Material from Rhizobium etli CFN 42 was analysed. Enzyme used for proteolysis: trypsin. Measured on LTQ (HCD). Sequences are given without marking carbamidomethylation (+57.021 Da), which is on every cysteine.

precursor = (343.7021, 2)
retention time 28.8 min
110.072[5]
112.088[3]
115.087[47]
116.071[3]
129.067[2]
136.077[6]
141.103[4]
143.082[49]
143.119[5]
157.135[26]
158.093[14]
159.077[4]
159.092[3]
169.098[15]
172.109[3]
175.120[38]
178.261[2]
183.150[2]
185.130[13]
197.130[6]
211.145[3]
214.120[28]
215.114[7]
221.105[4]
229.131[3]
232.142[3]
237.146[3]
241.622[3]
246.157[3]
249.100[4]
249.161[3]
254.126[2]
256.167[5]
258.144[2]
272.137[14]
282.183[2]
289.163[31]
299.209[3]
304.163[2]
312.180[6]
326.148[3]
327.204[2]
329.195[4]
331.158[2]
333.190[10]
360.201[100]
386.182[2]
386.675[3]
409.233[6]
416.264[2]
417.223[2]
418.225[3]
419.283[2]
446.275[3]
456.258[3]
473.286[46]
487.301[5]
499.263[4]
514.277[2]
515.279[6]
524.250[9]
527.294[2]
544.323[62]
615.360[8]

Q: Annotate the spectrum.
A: y1 +R 175.120, y2 +G 232.142, y3 +G 289.163, y4 +A 360.201, y5 +L 473.286, y5²⁺ 237.146, y6 +A 544.323, y7 +A 615.360, b2 +AA 143.082, b3 +A 214.120, b4 +L 327.204, y1-NH3 158.093, y2-NH3 215.114, y3-NH3 272.137, y5-NH3 456.258, y6-NH3 527.294, a2 115.087, a4 299.209, AG internal 129.067, AL-CO internal 157.135, AL internal 185.130, AAL internal 256.167, Imm-R-NH3 112.088

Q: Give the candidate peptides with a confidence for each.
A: AAALAGGR
ID confidence: highly likely, 85%
Alternative assignments: AAAIAGGR - less likely, 15%

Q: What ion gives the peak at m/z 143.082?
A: Ion b2 is the peak at m/z 143.082: the first 2 residues (AA), charge 1+.

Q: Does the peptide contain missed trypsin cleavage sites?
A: No missed cleavages.